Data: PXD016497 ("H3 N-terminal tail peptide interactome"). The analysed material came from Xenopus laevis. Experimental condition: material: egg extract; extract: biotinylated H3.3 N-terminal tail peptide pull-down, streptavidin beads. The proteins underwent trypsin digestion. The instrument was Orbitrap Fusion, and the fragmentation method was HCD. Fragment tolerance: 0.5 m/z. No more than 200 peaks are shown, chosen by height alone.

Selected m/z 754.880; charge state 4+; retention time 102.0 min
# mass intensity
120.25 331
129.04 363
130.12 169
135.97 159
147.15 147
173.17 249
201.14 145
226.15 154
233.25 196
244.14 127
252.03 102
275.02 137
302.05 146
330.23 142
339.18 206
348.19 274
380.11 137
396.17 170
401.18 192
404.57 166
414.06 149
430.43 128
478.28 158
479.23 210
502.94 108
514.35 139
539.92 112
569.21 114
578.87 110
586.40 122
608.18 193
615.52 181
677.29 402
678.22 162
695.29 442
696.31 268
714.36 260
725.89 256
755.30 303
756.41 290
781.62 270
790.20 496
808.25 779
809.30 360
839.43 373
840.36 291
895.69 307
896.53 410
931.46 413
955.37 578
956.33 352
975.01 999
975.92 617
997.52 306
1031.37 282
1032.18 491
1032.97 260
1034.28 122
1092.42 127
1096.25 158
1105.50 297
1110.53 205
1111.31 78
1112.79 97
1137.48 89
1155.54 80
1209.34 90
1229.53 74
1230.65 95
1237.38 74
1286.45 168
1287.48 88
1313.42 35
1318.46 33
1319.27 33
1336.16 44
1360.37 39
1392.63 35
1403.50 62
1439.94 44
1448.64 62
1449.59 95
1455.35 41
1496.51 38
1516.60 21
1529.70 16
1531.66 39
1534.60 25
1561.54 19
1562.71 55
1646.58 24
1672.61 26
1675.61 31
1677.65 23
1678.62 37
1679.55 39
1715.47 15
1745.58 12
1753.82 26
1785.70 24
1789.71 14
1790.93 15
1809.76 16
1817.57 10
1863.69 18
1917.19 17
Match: HNQVESIFLSAIDLYGHQFCPDNLKK
Certainty: very high, 99%
Calculated mass: 3015.4913 Da | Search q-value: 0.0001 | Protein: acetyl-CoA carboxylase (LOC108715603, A0A1L8HZX3) | Precursor neutral mass: 3015.491 Da
Explained peaks:
ion	m/z
imm. F	120.25
y1-H2O	129.04
imm. Y	135.97
y1	147.15
b2	252.03
y2	275.02
b6++	348.19
b3	380.11
b7++	404.57
b8++	478.28
b4	479.23
b5	608.18
y10++ or y16-H2O+++	615.52
b6-H2O	677.29
b6	695.29
y6	714.36
b7-H2O	790.20
b7	808.25
b7 M+1	809.30
y14++	839.43
y15++	895.69
y16++	931.46
b8	955.37
b8 M+1	956.33
y17++	975.01
y18++	1031.37
y9	1092.42
y19++	1105.50
b10-H2O	1137.48
b10	1155.54
y10	1229.53
y11	1286.45
y11 M+1	1287.48
y12	1449.59
y13	1562.71
y14	1677.65